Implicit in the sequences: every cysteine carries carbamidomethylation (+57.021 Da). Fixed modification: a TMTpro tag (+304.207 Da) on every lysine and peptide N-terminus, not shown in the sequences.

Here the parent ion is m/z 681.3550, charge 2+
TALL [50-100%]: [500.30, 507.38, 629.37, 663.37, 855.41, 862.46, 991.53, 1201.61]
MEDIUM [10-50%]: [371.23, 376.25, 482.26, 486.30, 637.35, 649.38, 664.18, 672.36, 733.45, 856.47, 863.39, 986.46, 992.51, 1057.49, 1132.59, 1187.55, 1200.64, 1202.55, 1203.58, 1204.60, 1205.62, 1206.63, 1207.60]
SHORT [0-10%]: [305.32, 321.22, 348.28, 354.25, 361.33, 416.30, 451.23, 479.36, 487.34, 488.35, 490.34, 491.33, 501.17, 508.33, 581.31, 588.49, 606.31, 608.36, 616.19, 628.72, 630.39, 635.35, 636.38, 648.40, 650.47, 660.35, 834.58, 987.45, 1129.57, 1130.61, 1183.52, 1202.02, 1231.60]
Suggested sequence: AMPEEEPVR
Probability correct: 0.99
Not ruled out: none in contention
Modifications: only the fixed ones
Formula: C52[13C]7H97N13[15N]2O19S
Monoisotopic mass: 1360.6981 Da
Mass error: -2.0 ppm
Share of listed intensity explained: 50%
From protein: Probable ATP-dependent RNA helicase DDX27 (DDX27, Q96GQ7)
Location: 695-703
Taxon: Homo sapiens
Stretches of unproven order: P3-E4, P7-V8
Marked peaks: 348.28 [a1] | 354.25 [y3-NH3] | 371.23 [y3] | 376.25 [b1] | 479.36 [a2] | 482.26 [y4-H2O] | 500.30 [y4] | 501.17 [y4 isotope] | 507.38 [b2] | 508.33 [b2 isotope] | 629.37 [y5] | 630.39 [y5 isotope] | 672.36 [precursor-H2O^2+] | 733.45 [b4] | 855.41 [y7] | 856.47 [y7 isotope] | 862.46 [b5] | 863.39 [b5 isotope] | 986.46 [y8] | 987.45 [y8 isotope] | 991.53 [b6] | 992.51 [b6 isotope] | 1187.55 [b8]

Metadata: Taxon: Homo sapiens. The study examines changes in RNA-binding proteins in malignant pleural mesothelioma using orthogonal organic phase separation (OOPS). Interfaces (RNA-bound proteins) and inputs (total proteome) of three patient-derived mesothelioma cell lines and healthy primary control cells grown under standard conditions were TMT-multiplexed and analysed, with each deposited result covering all cell lines. Sample details: material: cultured cells; extract: OOPS interface (RNA-bound proteins); mixed conditions: mesothelioma patient-derived cell lines 7T, 8T, 13T and healthy primary control cells. Protease for the digest: trypsin. The peptide ions were fragmented by CID; the mass spectrometer was Orbitrap Fusion Lumos. Fragment masses are of low resolution, good to about 0.5 m/z.